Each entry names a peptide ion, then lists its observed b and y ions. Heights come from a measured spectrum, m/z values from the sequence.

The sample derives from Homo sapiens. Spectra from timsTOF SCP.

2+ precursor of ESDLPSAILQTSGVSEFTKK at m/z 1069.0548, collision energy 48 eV
Masse 332.109, Int. 100 b3
Masse 376.255, Int. 22 y3
Masse 445.193, Int. 19 b4
Masse 542.246, Int. 46 b5
Masse 700.315, Int. 73 b7
Masse 739.398, Int. 41 y6
Masse 895.488, Int. 22 y8
Masse 926.483, Int. 44 b9
Masse 982.520, Int. 72 y9

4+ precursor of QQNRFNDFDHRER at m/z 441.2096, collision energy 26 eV
Masse 299.164, Int. 100 y4++
Masse 304.162, Int. 55 y2
Masse 356.678, Int. 45 y5++
Masse 371.167, Int. 14 b3
Masse 430.212, Int. 59 y6++
Masse 487.726, Int. 56 y7++
Masse 525.741, Int. 41 b8++
Masse 544.747, Int. 73 y8++
Masse 597.322, Int. 24 y4
Masse 618.281, Int. 73 y9++
Masse 674.337, Int. 23 b5
Masse 696.332, Int. 21 y10++
Masse 788.380, Int. 45 b6

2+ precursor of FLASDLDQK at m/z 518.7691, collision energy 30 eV
Masse 261.160, Int. 21 b2
Masse 275.171, Int. 33 y2
Masse 332.197, Int. 40 b3
Masse 390.198, Int. 54 y3
Masse 503.282, Int. 23 y4
Masse 618.309, Int. 26 y5
Masse 705.341, Int. 52 y6
Masse 776.378, Int. 100 y7
Masse 889.463, Int. 9 y8

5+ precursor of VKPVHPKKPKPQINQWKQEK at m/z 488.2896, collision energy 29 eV
Masse 228.171, Int. 51 b2
Masse 266.658, Int. 88 y4++
Masse 276.155, Int. 31 y2
Masse 359.698, Int. 80 y5++
Masse 404.214, Int. 87 y3
Masse 480.749, Int. 60 y7++
Masse 532.309, Int. 94 y4
Masse 537.291, Int. 86 y8++
Masse 561.351, Int. 84 b5
Masse 601.320, Int. 89 y9++
Masse 649.846, Int. 99 y10++
Masse 682.930, Int. 97 b12++
Masse 713.894, Int. 90 y11++
Masse 718.388, Int. 52 y5
Masse 762.420, Int. 90 y12++
Masse 826.468, Int. 94 y13++
Masse 846.447, Int. 37 y6
Masse 939.041, Int. 41 y15++
Masse 960.490, Int. 17 y7
Masse 1073.574, Int. 100 y8